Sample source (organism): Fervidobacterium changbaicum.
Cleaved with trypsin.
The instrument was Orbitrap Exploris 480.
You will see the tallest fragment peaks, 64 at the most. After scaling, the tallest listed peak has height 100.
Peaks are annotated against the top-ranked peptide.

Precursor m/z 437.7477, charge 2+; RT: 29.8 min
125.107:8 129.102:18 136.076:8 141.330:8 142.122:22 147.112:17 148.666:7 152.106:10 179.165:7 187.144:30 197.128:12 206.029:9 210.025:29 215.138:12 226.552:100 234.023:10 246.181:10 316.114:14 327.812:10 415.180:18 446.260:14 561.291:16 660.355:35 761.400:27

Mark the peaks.
y1 at 147.112 | y2 at 246.181 | y4 at 446.260 | y5 at 561.291 | y6 at 660.355 | y7 at 761.400 | b2 at 215.138 | y1-H2O at 129.102 | b2-H2O at 197.128 | a2 at 187.144 | int(DEA) at 316.114 | int(VDEA) at 415.180

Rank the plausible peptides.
{"LTVDEAVK": "99%"}